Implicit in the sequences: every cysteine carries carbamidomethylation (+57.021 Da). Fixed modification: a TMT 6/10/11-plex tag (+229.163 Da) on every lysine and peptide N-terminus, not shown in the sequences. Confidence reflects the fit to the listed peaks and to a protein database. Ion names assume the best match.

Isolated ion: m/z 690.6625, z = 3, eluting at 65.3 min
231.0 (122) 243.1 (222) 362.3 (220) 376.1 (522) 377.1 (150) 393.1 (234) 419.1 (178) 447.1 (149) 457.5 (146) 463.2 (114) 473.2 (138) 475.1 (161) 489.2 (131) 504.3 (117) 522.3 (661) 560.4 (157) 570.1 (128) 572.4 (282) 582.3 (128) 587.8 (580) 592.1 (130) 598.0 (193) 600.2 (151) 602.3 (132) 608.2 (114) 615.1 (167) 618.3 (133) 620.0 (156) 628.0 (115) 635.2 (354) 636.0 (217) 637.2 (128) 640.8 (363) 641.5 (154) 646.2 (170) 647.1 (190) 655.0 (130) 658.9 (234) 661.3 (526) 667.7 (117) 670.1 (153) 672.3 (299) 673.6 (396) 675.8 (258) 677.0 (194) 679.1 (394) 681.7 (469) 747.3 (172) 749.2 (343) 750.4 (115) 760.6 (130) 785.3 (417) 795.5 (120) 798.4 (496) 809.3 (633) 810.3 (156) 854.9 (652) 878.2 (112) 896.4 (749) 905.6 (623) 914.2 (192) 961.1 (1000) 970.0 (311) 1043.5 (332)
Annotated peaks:
ion	m/z
y2-H2O	243.1
y3	362.3
b2	473.2
y4	475.1
b7++	522.3
b3	572.4
b8++	587.8
y5	635.2
b9++	661.3
y6	749.2
y6 iso1	750.4
b5	785.3
b11++	798.4
b12++	854.9
y7	896.4
b13++	905.6
b6	914.2
b14-H2O++	961.1
b14++	970.0
b7	1043.5
First choice: ENVNVEEMFNCITEL
ID confidence: very strong, 99%
Mods: only the fixed ones
Calculated monoisotopic mass: 2068.9648 Da
Matched intensity: 49%
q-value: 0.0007
Protein match: Ras-related protein Rab-35 (RAB35, Q15286)
Protein's organism: Homo sapiens
Observed mass: 2068.966 Da
Termini: one end was not made by the enzyme

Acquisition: Species sampled: Homo sapiens. The sample: material: cells (streptavidin-enriched proximity-labeled proteins); genotype: doxycycline-inducible AT1R-APEX overexpression; extract: biotin-streptavidin enrichment; method: TMT multiplexed labeling, Orbitrap. Protease used: trypsin. Acquired with CID fragmentation. Fragment m/z values are accurate only to about 0.5.